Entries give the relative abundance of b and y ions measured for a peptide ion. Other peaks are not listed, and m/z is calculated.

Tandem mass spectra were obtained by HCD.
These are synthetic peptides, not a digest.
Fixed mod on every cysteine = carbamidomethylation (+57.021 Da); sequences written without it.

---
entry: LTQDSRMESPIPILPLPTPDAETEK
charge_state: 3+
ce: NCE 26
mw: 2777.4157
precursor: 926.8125
m_z: [147.113, 215.139, 343.198, 494.235, 524.740, 550.777, 573.266, 577.283, 599.304, 629.808, 655.846, 678.335, 701.358, 734.877, 760.914, 789.362, 791.419, 839.945, 890.410, 896.487, 961.441, 987.463, 1048.473, 1100.547, 1145.526, 1197.600, 1258.610, 1310.684, 1468.746, 1520.821, 1581.830]
rel: [0.01, 0.02, 0.02, 0.19, 0.03, 0.02, 0.11, 0.04, 0.10, 0.14, 0.11, 0.28, 0.02, 0.18, 0.10, 0.17, 0.08, 0.02, 0.03, 0.01, 0.05, 0.61, 0.08, 0.06, 0.03, 1.00, 0.62, 0.06, 0.09, 0.07, 0.18]
label: ["y1", "b2", "b3", "y9++", "b9++", "y10++", "b10++", "y5", "y11++", "b11++", "y12++", "b12++", "b6", "b13++", "y14++", "y7", "b14++", "b15++", "y8", "b16++", "b8", "y9", "b9", "y10", "b10", "y11", "b11", "y12", "b13", "y14", "b14"]

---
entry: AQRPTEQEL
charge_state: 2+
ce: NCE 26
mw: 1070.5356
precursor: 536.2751
m_z: [132.102, 200.103, 261.145, 342.177, 356.204, 389.203, 406.206, 470.728, 554.305, 683.347, 716.346, 811.406, 872.447, 940.448]
rel: [0.28, 0.13, 0.15, 0.03, 0.48, 0.06, 0.44, 0.84, 0.15, 0.49, 0.19, 1.00, 0.15, 0.59]
label: ["y1", "b2", "y2", "b6++", "b3", "y3", "b7++", "b8++", "b5", "b6", "y6", "b7", "y7", "b8"]

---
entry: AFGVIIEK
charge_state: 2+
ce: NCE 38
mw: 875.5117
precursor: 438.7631
m_z: [147.113, 219.113, 276.155, 375.203, 389.239, 502.324, 601.392, 658.413, 805.482]
rel: [0.60, 0.45, 0.85, 0.03, 1.00, 0.45, 0.11, 0.62, 0.04]
label: ["y1", "b2", "y2", "b4", "y3", "y4", "y5", "y6", "y7"]

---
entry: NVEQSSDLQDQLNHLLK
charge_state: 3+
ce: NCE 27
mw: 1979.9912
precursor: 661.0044
m_z: [147.113, 214.119, 260.197, 343.161, 373.281, 471.220, 490.780, 510.340, 554.809, 558.252, 611.351, 624.383, 668.865, 712.381, 737.467, 755.897, 760.311, 819.926, 865.525, 884.447, 933.981, 980.552, 1108.611, 1221.695, 1336.722, 1423.754, 1510.786]
rel: [0.08, 0.48, 0.08, 0.13, 0.05, 0.02, 0.01, 0.05, 0.03, 0.01, 0.07, 0.07, 0.06, 0.13, 0.05, 0.38, 0.02, 0.26, 0.07, 1.00, 0.02, 0.12, 0.07, 0.04, 0.02, 0.02, 0.04]
label: ["y1", "b2", "y2", "b3", "y3", "b4", "y8++", "y4", "y9++", "b5", "y10++", "y5", "y11++", "y12++", "y6", "y13++", "b7", "y14++", "y7", "y15++", "y16++", "y8", "y9", "y10", "y11", "y12", "y13"]

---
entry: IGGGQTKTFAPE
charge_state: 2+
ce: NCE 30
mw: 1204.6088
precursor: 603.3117
m_z: [148.060, 171.113, 228.134, 245.113, 285.156, 316.150, 413.214, 514.262, 642.357, 692.361, 743.405, 793.409, 890.473, 961.510, 1035.510, 1092.532]
rel: [0.01, 0.04, 0.01, 1.00, 0.01, 0.06, 0.02, 0.02, 0.03, 0.01, 0.02, 0.03, 0.06, 0.27, 0.01, 0.05]
label: ["y1", "b2", "b3", "y2", "b4", "y3", "b5", "b6", "b7", "y6", "b8", "y7", "b9", "b10", "y10", "y11"]

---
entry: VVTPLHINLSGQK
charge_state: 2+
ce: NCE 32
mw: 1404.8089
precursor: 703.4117
m_z: [147.113, 199.144, 275.171, 300.192, 332.193, 397.245, 419.225, 448.751, 505.293, 532.309, 553.819, 604.343, 646.352, 653.878, 759.436, 874.515, 896.495, 987.599, 1009.579, 1106.632, 1131.652, 1207.679, 1259.711]
rel: [0.19, 0.92, 0.04, 0.22, 0.13, 0.02, 0.16, 0.60, 0.15, 0.09, 1.00, 0.84, 0.41, 0.04, 0.43, 0.03, 0.44, 0.03, 0.12, 0.56, 0.02, 0.18, 0.02]
label: ["y1", "b2", "y2", "b3", "y3", "b4", "y4", "y8++", "y9++", "y5", "y10++", "y11++", "y6", "y12++", "y7", "b8", "y8", "b9", "y9", "y10", "b11", "y11", "b12"]

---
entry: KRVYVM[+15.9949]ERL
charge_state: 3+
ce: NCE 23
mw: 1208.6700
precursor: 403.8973
m_z: [132.102, 274.171, 282.644, 285.203, 288.203, 323.705, 332.178, 384.272, 397.223, 413.710, 417.246, 461.744, 463.244, 539.795, 541.295, 547.335, 564.281, 646.404, 663.349, 826.413]
rel: [0.02, 0.08, 0.12, 0.01, 0.07, 0.22, 0.13, 0.04, 0.04, 0.02, 0.53, 0.01, 0.02, 0.02, 0.25, 0.11, 1.00, 0.05, 0.15, 0.02]
label: ["y1", "b4++", "y4++", "b2", "y2", "b5++", "y5++", "b3", "b6++", "y6++", "y3", "b7++", "y7++", "b8++", "y8++", "b4", "y4", "b5", "y5", "y6"]

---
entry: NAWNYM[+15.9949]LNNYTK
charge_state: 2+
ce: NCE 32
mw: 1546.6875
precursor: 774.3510
m_z: [147.113, 186.087, 248.160, 372.167, 411.224, 450.218, 486.210, 525.267, 531.750, 639.310, 649.273, 681.811, 717.330, 752.394, 796.308, 899.429, 909.392, 1023.435, 1062.492, 1176.535, 1300.542, 1362.615]
rel: [0.26, 0.65, 0.45, 1.00, 0.29, 0.02, 0.14, 0.34, 0.08, 0.54, 0.12, 0.12, 0.03, 0.59, 0.03, 0.48, 0.03, 0.01, 0.51, 0.61, 0.01, 0.14]
label: ["y1", "b2", "y2", "b3", "y3", "y7++", "b4", "y4", "y8++", "y5", "b5", "y10++", "y11++", "y6", "b6", "y7", "b7", "b8", "y8", "y9", "b10", "y10"]

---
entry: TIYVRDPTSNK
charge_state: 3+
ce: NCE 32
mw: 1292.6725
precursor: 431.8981
m_z: [147.113, 215.139, 261.156, 331.161, 348.188, 409.212, 449.235, 458.746, 540.278, 546.288, 596.820, 661.315, 748.399, 817.416]
rel: [0.23, 0.20, 0.18, 0.04, 0.15, 0.02, 0.05, 0.16, 1.00, 0.40, 0.06, 0.03, 0.01, 0.08]
label: ["y1", "b2", "y2", "y6++", "y3", "y7++", "y4", "y8++", "y9++", "y5", "y10++", "y6", "b6", "y7"]

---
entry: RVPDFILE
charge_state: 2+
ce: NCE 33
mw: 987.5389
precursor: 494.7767
m_z: [148.060, 256.177, 261.145, 468.257, 615.325, 728.409, 841.493]
rel: [0.36, 0.04, 0.37, 0.41, 1.00, 0.95, 0.18]
label: ["y1", "b2", "y2", "b4", "b5", "b6", "b7"]

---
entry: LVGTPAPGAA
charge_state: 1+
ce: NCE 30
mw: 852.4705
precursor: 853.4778
m_z: [161.092, 213.160, 315.166, 371.229, 386.203, 483.256, 539.319, 584.304, 641.325]
rel: [0.02, 0.06, 1.00, 0.06, 0.04, 0.41, 0.10, 0.05, 0.03]
label: ["y2", "b2", "y4", "b4", "y5", "y6", "b6", "y7", "y8"]